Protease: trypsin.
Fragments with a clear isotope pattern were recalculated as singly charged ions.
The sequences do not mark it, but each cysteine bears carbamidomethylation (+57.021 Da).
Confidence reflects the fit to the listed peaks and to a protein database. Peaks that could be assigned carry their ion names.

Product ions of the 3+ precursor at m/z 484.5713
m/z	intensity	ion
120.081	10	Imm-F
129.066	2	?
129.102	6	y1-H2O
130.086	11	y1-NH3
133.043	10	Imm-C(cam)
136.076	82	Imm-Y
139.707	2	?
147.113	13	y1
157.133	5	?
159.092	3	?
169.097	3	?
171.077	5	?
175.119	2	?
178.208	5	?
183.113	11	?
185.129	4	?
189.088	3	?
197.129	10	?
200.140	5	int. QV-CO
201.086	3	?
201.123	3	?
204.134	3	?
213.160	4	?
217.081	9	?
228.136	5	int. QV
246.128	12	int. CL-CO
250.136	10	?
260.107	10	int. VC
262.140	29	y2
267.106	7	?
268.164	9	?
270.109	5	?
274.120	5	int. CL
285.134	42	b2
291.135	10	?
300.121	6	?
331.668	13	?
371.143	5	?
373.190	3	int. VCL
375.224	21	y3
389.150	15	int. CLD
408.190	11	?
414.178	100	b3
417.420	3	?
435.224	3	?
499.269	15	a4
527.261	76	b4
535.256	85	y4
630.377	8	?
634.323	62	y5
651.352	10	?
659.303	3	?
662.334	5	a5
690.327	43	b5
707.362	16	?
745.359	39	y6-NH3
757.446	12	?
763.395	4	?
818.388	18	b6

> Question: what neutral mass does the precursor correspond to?
First m/z − 1.00728, then × 3: 1450.692 Da.

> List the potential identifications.
1) FHEIYQVCLDK, 99%

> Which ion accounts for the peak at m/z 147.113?
m/z 147.113 = y1; the last residue (K), charge 1+.

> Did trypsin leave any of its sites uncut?
No, none.